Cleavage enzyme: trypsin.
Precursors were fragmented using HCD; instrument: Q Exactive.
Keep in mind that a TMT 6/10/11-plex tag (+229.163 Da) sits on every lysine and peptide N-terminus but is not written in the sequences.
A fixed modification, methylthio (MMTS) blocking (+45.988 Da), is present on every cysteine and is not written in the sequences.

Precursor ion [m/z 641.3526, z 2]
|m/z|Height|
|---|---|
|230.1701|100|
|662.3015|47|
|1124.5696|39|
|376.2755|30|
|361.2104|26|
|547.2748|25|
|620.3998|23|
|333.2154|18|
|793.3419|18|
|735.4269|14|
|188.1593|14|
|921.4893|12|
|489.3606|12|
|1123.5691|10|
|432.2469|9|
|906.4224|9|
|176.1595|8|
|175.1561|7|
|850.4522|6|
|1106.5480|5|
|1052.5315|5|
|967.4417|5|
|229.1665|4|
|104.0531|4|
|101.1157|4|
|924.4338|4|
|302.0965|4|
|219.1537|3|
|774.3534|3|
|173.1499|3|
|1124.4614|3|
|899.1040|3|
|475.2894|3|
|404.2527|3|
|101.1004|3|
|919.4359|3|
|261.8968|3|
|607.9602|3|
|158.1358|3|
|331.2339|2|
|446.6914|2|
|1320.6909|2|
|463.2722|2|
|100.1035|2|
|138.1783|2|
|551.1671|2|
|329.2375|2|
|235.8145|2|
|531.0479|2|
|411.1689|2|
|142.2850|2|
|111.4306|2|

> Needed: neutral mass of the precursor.
M = (m/z − 1.00728) × 2 = 1280.691 Da.

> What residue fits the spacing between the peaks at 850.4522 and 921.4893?
Difference 71.0371, in line with alanine (A) (residue mass 71.0371).

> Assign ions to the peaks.
mz,ion
104.0531,imm. M
230.1701,cleaved tag
302.0965,int. ADD
333.2154,a1
361.2104,b1
376.2755,y1
404.2527,a2
432.2469,b2
489.3606,y2
547.2748,b3
620.3998,y3
662.3015,b4
735.4269,y4
793.3419,b5
850.4522,y5
906.4224,b6
921.4893,y6

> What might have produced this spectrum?
MADDMLK - 99%

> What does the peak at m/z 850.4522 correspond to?
m/z 850.4522 corresponds to y5, i.e. the last 5 residues (DDMLK), charge 1+.

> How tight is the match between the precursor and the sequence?
The calculated m/z is 641.3510, so the error is +2.5 ppm.